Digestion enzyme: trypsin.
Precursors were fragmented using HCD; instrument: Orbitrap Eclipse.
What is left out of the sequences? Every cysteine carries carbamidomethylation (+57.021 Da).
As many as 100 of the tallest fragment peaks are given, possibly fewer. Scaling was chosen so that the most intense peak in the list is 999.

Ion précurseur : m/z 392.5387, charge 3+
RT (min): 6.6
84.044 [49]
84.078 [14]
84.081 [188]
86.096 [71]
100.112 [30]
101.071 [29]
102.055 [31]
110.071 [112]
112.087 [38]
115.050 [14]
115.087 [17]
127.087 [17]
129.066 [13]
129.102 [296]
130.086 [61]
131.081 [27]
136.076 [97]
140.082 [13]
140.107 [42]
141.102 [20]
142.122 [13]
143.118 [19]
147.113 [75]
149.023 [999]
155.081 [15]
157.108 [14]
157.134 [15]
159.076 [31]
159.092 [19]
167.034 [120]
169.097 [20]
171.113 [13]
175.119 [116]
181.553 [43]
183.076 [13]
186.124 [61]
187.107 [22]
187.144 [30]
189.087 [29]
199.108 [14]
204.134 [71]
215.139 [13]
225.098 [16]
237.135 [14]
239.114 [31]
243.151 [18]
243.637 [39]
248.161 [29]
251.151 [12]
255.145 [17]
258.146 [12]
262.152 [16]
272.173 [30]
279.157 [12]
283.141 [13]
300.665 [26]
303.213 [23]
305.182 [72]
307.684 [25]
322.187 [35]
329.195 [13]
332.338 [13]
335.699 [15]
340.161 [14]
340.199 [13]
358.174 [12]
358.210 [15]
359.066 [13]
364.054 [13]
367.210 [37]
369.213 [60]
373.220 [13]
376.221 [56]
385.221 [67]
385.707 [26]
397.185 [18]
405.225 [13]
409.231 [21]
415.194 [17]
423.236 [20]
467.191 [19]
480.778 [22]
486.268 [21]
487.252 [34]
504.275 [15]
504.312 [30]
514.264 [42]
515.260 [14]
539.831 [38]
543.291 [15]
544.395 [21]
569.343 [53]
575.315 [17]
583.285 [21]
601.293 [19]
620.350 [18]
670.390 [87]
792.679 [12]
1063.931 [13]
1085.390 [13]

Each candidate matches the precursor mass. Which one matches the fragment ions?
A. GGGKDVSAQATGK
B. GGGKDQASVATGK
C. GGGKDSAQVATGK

GGGKDVSAQATGK, listed as A. The number of matched b and y ions is 11 for A, 7 for B and 7 for C.

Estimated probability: 99%
Fragment assignments:
- 84.044: immonium Q-NH3
- 84.081: immonium K-NH3
- 101.071: immonium Q
- 115.050: b2
- 129.102: y1-H2O
- 130.086: y1-NH3
- 147.113: y1
- 186.124: y2-H2O
- 187.107: y2-NH3
- 204.134: y2
- 243.637: y5-H2O++
- 279.157: y6-H2O++
- 283.141: b4-NH3
- 305.182: y3
- 358.210: y4-H2O
- 376.221: y4
- 397.185: b5-H2O
- 415.194: b5
- 486.268: y5-H2O
- 487.252: y5-NH3
- 504.275: y5
- 514.264: b6
- 515.260: b12++
- 575.315: y6
- 583.285: b7-H2O
- 601.293: b7